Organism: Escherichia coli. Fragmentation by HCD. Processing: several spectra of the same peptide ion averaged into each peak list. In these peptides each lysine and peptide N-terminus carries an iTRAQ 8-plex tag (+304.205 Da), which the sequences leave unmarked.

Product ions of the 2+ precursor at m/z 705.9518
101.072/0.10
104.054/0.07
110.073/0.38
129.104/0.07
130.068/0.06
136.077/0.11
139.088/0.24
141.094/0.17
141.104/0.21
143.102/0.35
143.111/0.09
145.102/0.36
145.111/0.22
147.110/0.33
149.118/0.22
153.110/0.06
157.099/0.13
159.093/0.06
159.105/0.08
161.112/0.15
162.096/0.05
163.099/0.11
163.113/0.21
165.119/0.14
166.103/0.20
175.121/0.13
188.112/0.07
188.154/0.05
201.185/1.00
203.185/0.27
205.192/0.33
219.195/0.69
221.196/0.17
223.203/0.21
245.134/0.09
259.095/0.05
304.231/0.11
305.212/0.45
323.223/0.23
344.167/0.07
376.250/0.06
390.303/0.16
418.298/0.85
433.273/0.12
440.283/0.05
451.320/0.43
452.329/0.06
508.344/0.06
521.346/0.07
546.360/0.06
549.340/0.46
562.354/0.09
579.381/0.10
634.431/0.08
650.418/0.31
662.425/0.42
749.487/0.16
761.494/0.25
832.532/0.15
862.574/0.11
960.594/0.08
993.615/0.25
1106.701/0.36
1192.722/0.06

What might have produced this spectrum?
- IMLVAQK (confident)

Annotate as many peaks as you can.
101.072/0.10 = imm. Q
104.054/0.07 = imm. M
110.073/0.38 = none
129.104/0.07 = none
130.068/0.06 = none
136.077/0.11 = none
139.088/0.24 = none
141.094/0.17 = none
141.104/0.21 = none
143.102/0.35 = none
143.111/0.09 = none
145.102/0.36 = none
145.111/0.22 = none
147.110/0.33 = none
149.118/0.22 = none
153.110/0.06 = none
157.099/0.13 = none
159.093/0.06 = none
159.105/0.08 = none
161.112/0.15 = none
162.096/0.05 = none
163.099/0.11 = none
163.113/0.21 = none
165.119/0.14 = none
166.103/0.20 = none
175.121/0.13 = none
188.112/0.07 = none
188.154/0.05 = none
201.185/1.00 = none
203.185/0.27 = none
205.192/0.33 = none
219.195/0.69 = none
221.196/0.17 = none
223.203/0.21 = none
245.134/0.09 = none
259.095/0.05 = none
304.231/0.11 = none
305.212/0.45 = tag ion
323.223/0.23 = none
344.167/0.07 = none
376.250/0.06 = none
390.303/0.16 = a1
418.298/0.85 = b1
433.273/0.12 = none
440.283/0.05 = none
451.320/0.43 = y1
452.329/0.06 = y1 13C
508.344/0.06 = none
521.346/0.07 = a2
546.360/0.06 = none
549.340/0.46 = b2
562.354/0.09 = y2-NH3
579.381/0.10 = y2
634.431/0.08 = a3
650.418/0.31 = y3
662.425/0.42 = b3
749.487/0.16 = y4
761.494/0.25 = b4
832.532/0.15 = b5
862.574/0.11 = y5
960.594/0.08 = b6
993.615/0.25 = y6
1106.701/0.36 = none
1192.722/0.06 = none

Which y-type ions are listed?
y1, y2, y3, y4, y5 and y6.